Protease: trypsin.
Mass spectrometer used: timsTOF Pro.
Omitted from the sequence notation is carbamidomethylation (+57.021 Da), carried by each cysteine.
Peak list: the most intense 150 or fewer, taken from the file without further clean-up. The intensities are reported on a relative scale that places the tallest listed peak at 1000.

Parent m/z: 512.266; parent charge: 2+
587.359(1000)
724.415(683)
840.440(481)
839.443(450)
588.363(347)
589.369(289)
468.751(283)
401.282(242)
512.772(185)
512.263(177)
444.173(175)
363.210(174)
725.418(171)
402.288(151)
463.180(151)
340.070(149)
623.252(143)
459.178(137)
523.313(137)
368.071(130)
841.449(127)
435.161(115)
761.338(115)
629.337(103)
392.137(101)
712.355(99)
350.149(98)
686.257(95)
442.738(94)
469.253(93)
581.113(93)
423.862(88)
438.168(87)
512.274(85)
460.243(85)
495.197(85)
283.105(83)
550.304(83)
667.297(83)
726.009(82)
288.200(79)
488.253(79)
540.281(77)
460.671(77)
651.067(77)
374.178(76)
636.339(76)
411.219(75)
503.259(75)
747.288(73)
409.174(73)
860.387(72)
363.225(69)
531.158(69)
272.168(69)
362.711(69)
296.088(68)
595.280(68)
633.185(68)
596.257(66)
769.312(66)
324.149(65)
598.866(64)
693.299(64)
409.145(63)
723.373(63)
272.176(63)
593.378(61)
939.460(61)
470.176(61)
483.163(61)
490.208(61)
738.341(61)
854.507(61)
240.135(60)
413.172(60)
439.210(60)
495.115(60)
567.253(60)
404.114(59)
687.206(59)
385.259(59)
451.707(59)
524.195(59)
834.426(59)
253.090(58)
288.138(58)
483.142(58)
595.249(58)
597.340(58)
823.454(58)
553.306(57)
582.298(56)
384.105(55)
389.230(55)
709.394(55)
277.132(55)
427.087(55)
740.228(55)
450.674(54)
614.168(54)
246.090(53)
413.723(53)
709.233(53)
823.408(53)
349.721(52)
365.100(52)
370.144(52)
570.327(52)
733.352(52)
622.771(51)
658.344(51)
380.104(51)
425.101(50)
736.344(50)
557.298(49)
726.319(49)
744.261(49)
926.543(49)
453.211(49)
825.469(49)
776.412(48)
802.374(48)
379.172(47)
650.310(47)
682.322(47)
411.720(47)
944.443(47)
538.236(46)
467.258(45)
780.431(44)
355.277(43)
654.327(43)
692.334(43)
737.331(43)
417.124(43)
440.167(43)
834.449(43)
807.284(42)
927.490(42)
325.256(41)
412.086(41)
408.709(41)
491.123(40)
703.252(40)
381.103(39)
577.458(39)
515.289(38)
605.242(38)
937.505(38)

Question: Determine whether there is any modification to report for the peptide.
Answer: The answer is no.

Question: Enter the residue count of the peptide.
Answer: A total of 8 residues.

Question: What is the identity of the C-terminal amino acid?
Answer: It is arginine (R).

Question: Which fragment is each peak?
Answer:
* 288.20 = y2 +LR
* 401.28 = y3 +I
* 587.36 = y4 +W
* 724.42 = y5 +H
* 362.71 = y5^2
* 839.44 = y6 +D
* 468.75 = y7^2 +P
* 623.25 = b5
* 570.33 = y4-NH3
* 411.22 = y6-H2O^2
* 605.24 = b5-H2O
* 503.26 = precursor-H2O^2
* 512.26 = precursor^2
* 550.30 = HWIL internal
* 411.72 = y6-H2O^2 M+1
* 469.25 = y7^2 M+1
* 588.36 = y4 M+1
* 725.42 = y5 M+1
* 840.44 = y6 M+1
* 841.45 = y6 M+2

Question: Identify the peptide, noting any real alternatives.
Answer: SPDHWILR
Conf.: confident, 99%

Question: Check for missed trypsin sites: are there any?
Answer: It has none.

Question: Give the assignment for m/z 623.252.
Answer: At m/z 623.252: b5, corresponding to the first 5 residues (SPDHW), charge 1+.